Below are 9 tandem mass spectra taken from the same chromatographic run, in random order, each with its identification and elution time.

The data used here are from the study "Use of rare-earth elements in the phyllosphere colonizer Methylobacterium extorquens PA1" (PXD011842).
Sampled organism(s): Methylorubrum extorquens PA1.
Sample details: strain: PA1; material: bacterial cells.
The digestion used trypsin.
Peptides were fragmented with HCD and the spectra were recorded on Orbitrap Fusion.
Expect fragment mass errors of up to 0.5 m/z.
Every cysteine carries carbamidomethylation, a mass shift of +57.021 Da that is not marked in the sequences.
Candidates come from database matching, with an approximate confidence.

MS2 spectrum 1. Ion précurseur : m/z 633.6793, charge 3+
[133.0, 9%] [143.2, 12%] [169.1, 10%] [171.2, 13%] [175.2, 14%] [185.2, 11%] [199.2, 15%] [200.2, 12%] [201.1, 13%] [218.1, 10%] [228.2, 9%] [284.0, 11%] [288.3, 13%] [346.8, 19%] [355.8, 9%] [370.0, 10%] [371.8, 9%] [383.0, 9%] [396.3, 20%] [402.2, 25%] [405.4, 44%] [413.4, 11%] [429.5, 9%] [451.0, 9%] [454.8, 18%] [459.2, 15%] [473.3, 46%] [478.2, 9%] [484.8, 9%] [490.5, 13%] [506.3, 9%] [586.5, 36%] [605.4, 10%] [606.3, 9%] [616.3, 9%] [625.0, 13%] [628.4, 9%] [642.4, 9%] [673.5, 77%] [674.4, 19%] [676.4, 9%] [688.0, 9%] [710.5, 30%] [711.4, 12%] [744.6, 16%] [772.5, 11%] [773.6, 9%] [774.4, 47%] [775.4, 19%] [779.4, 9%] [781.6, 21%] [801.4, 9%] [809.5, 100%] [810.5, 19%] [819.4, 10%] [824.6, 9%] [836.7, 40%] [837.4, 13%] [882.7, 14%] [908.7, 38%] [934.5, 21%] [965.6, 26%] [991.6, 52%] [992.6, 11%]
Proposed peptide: AQARPVSVVGCTSLANLR - 0.99
Fragment matches: 175.2: y(1)+; 288.3: y(2)+; 355.8: b(7)++; 402.2: y(3)+; 405.4: b(8)++; 454.8: b(9)++; 473.3: y(4)+; 586.5: y(5)+; 673.5: y(6)+; 674.4: y(6)+ isotope; 710.5: b(7)+; 711.4: b(7)+ isotope; 774.4: y(7)+; 775.4: y(7)+ isotope; 809.5: b(8)+; 810.5: b(8)+ isotope; 908.7: b(9)+; 934.5: y(8)+; 965.6: b(10)+; 991.6: y(9)+; 992.6: y(9)+ isotope
RT (min): 49.2

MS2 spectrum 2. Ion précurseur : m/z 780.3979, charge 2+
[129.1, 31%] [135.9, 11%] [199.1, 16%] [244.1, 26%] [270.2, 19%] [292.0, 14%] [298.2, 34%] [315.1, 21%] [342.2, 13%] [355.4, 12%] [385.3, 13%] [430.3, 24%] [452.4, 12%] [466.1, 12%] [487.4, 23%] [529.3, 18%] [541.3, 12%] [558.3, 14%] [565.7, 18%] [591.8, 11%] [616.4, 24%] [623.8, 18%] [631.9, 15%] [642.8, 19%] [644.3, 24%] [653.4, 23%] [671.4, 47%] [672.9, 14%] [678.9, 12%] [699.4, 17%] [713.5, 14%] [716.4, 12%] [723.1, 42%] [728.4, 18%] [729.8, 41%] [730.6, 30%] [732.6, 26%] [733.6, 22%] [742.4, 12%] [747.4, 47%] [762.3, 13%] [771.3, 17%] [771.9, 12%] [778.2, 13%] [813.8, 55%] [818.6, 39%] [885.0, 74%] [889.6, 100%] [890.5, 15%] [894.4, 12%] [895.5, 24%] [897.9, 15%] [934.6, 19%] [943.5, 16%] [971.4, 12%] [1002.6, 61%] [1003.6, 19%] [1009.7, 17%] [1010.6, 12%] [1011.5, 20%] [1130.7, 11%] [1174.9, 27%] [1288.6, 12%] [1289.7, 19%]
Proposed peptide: GGAEDKIAAMEAAGIR - 0.99
Fragment matches: 270.2: y(2)-H2O+; 315.1: b(4)+; 430.3: b(5)+; 487.4: y(5)+; 541.3: b(6)-NH3+; 558.3: b(6)+; 616.4: y(6)+; 653.4: b(7)-H2O+; 671.4: b(7)+; 742.4: b(8)+; 747.4: y(7)+; 771.3: precursor-H2O++; 818.6: y(8)+; 889.6: y(9)+; 890.5: y(9)+ isotope; 1002.6: y(10)+; 1003.6: y(10)+ isotope; 1130.7: y(11)+
RT (min): 50.1

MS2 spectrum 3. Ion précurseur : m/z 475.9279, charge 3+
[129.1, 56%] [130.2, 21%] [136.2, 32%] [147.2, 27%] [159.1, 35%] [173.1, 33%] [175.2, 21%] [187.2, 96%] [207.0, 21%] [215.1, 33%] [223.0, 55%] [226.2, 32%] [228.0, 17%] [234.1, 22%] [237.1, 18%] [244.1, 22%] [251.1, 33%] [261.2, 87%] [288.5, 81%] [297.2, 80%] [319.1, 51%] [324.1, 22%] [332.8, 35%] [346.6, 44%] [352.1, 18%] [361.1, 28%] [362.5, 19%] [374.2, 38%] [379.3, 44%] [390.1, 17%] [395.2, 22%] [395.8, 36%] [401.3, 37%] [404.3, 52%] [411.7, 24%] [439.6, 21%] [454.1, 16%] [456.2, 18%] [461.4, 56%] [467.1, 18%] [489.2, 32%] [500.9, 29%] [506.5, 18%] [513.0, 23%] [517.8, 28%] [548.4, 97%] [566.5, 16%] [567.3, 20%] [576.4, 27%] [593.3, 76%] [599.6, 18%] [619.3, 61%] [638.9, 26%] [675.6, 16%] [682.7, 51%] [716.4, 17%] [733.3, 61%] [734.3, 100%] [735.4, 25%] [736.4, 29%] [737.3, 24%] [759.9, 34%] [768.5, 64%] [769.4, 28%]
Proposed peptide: KIHVDVDASSINK - 0.99
Fragment matches: 129.1: y(1)-H2O+; 147.2: y(1)+; 244.1: y(2)-NH3+; 261.2: y(2)+; 297.2: b(5)++; 346.6: b(6)++; 374.2: y(3)+; 379.3: b(3)+; 404.3: b(7)++; 461.4: y(4)+; 517.8: b(10)-H2O++; 548.4: y(5)+; 593.3: b(5)+; 619.3: y(6)+; 716.4: y(7)-H2O+; 734.3: y(7)+; 735.4: y(7)+ isotope
RT (min): 27.2

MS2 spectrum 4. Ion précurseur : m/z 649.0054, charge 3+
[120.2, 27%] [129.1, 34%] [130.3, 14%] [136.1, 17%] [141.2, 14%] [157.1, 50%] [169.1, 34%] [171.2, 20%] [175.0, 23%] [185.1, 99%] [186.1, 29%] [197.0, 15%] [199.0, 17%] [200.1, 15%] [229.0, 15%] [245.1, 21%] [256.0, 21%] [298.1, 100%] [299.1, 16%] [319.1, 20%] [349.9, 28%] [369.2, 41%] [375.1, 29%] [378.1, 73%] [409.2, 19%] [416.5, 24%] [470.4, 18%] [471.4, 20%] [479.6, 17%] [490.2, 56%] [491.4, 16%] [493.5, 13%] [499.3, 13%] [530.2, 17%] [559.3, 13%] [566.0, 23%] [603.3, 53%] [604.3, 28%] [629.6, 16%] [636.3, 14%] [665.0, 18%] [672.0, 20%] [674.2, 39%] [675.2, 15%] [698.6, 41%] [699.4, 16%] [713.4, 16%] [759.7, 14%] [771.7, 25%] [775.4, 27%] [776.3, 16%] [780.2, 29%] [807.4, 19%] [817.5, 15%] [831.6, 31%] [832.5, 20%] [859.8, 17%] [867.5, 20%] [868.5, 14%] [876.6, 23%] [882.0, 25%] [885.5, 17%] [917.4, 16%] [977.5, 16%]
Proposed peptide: ALLAPVACATTTTALDAER - 0.99
Fragment matches: 157.1: a(2)+ or y(1)-H2O+; 175.0: y(1)+; 185.1: b(2)+; 298.1: b(3)+; 369.2: b(4)+; 375.1: y(3)+; 490.2: y(4)+; 603.3: y(5)+; 604.3: y(5)+ isotope; 636.3: b(7)+; 672.0: b(14)++; 674.2: y(6)+; 675.2: y(6)+ isotope; 775.4: y(7)+; 776.3: y(7)+ isotope; 867.5: b(9)+; 868.5: b(9)+ isotope; 977.5: y(9)+
RT (min): 69.0

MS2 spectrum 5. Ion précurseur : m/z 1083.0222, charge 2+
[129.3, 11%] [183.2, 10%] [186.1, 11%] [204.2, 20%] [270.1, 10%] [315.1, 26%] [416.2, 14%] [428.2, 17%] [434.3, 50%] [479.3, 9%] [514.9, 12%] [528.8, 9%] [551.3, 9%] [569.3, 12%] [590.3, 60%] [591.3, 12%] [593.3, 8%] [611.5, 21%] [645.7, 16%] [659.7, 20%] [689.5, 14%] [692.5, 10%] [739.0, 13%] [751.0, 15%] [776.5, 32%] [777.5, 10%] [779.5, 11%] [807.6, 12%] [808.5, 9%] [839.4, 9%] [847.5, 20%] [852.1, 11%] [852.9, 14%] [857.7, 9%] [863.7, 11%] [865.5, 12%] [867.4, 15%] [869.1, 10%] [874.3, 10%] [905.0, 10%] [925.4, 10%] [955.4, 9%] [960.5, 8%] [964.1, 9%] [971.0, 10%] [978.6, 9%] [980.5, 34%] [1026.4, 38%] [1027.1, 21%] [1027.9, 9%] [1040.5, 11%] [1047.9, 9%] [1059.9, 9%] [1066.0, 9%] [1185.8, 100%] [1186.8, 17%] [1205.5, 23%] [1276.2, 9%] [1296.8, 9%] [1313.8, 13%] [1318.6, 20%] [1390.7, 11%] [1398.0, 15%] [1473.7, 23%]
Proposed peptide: IPGCTYCQPQIASVGVTEGK - 0.99
Fragment matches: 183.2: a(2)+; 186.1: y(2)-H2O+; 204.2: y(2)+; 416.2: y(4)-H2O+; 428.2: b(4)+; 434.3: y(4)+; 590.3: y(6)+; 591.3: y(6)+ isotope; 593.3: y(12)++; 689.5: y(7)+; 692.5: b(6)+; 776.5: y(8)+; 777.5: y(8)+ isotope; 847.5: y(9)+; 960.5: y(10)+; 980.5: b(8)+; 1026.4: y(19)++; 1185.8: y(12)+; 1186.8: y(12)+ isotope; 1205.5: b(10)+; 1313.8: y(13)+; 1318.6: b(11)+; 1473.7: y(14)+
RT (min): 57.6

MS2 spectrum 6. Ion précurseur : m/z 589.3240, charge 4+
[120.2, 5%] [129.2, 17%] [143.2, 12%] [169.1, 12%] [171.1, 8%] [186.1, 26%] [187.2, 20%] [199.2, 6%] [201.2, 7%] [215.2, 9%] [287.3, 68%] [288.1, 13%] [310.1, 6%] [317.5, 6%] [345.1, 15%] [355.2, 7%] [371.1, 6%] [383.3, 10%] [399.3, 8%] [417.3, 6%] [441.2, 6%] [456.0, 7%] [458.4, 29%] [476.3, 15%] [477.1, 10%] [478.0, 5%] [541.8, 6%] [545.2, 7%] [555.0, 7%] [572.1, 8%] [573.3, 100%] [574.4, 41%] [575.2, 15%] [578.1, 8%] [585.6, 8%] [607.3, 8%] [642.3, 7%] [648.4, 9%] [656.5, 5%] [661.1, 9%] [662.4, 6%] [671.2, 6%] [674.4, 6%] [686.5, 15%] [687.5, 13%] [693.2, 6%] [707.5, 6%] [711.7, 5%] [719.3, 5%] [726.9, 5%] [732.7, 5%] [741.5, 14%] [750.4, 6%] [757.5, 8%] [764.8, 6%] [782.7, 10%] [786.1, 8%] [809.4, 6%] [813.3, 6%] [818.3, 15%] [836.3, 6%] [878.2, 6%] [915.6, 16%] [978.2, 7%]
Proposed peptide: GQTISEDLGIKLENVALPMLGR - 0.99
Fragment matches: 169.1: b(2)-NH3+; 186.1: b(2)+; 215.2: y(2)-NH3+; 287.3: b(3)+; 345.1: y(3)+; 383.3: b(4)-NH3+; 458.4: y(4)-H2O+; 476.3: y(4)+; 572.1: b(11)++; 573.3: y(5)+; 574.4: y(5)+ isotope; 686.5: y(6)+; 757.5: y(7)+; 978.2: y(18)++
RT (min): 93.7

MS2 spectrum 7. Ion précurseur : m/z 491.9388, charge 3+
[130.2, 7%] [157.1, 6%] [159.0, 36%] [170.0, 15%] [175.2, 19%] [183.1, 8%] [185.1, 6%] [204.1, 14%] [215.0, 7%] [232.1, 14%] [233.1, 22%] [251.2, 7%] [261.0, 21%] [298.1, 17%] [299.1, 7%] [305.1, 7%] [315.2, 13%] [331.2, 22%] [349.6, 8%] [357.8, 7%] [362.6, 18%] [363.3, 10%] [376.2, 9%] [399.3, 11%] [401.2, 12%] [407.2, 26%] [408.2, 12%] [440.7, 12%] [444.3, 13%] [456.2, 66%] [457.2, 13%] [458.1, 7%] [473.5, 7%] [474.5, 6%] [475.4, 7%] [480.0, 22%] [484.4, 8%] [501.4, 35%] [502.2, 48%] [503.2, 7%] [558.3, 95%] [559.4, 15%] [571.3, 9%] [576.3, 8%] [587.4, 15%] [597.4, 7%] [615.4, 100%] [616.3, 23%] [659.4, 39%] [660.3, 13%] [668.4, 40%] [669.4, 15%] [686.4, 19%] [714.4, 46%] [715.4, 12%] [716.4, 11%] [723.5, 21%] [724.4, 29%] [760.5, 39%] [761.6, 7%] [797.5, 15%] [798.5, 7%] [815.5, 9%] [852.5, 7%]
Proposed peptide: REDTIVTTGGLVGR - 0.99
Fragment matches: 157.1: y(1)-H2O+; 175.2: y(1)+; 232.1: y(2)+; 251.2: y(5)++; 331.2: y(3)+; 357.8: b(6)++; 399.3: b(7)-H2O++; 401.2: b(3)+; 444.3: y(4)+; 484.4: y(5)-NH3+; 501.4: y(5)+; 502.2: b(4)+; 503.2: b(4)+ isotope; 558.3: y(6)+; 559.4: y(6)+ isotope; 597.4: b(5)-H2O+; 615.4: b(5)+; 616.3: b(5)+ isotope; 659.4: y(7)+ or y(13)++; 686.4: a(6)+; 714.4: b(6)+; 715.4: b(6)+ isotope; 760.5: y(8)+; 761.6: y(8)+ isotope; 797.5: b(7)-H2O+; 798.5: b(7)-H2O+ isotope; 815.5: b(7)+
RT (min): 41.3

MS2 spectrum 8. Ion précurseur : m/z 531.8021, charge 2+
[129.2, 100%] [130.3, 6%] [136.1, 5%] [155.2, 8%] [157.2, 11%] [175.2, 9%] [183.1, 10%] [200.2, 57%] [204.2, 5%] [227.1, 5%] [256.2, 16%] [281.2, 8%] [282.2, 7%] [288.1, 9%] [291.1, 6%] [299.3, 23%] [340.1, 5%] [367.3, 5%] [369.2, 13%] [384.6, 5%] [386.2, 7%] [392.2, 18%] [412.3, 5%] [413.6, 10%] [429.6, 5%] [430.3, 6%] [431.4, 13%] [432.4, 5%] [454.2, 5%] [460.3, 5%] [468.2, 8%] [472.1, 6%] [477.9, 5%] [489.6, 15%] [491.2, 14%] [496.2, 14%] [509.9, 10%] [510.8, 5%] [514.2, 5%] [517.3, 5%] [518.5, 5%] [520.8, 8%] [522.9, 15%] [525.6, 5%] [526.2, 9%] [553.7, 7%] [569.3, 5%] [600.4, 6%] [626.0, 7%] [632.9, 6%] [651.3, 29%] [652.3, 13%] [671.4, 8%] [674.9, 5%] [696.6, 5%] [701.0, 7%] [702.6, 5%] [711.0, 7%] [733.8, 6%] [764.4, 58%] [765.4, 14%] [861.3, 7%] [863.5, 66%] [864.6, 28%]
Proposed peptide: AKVLCVTSGK - 0.99
Fragment matches: 129.2: y(1)-H2O+; 183.1: b(2)-NH3+; 200.2: b(2)+; 204.2: y(2)+; 281.2: b(3)-H2O+; 291.1: y(3)+; 299.3: b(3)+; 392.2: y(4)+; 412.3: b(4)+; 491.2: y(5)+; 496.2: y(9)++; 522.9: precursor-H2O++; 651.3: y(6)+; 652.3: y(6)+ isotope; 671.4: b(6)+; 764.4: y(7)+; 765.4: y(7)+ isotope; 863.5: y(8)+; 864.6: y(8)+ isotope
RT (min): 14.2

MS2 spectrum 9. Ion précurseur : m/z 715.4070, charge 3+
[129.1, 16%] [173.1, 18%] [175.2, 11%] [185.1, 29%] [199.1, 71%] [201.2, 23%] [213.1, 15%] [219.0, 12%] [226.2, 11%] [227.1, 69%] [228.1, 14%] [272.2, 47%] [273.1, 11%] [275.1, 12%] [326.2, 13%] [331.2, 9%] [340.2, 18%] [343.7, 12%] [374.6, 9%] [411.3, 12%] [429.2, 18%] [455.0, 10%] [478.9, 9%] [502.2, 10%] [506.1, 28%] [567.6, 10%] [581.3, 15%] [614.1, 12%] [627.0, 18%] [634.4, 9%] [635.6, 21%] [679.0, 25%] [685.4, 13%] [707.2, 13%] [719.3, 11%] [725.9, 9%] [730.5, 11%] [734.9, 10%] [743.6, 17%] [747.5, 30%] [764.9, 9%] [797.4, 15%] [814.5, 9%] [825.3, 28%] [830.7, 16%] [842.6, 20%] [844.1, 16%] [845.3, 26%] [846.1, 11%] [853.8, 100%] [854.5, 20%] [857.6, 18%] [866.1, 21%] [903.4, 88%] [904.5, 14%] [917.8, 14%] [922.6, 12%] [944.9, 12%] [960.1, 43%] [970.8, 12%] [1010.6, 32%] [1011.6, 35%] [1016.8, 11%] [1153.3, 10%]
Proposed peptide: LLLVGYESGNQQILNNIKK - 0.99
Fragment matches: 199.1: a(2)+; 227.1: b(2)+; 275.1: y(2)+; 340.2: b(3)+; 502.2: y(4)+; 635.6: y(11)++; 679.0: y(12)++; 743.6: y(13)++; 764.9: b(14)++; 842.6: y(7)+; 853.8: y(15)++; 903.4: y(16)++
RT (min): 66.5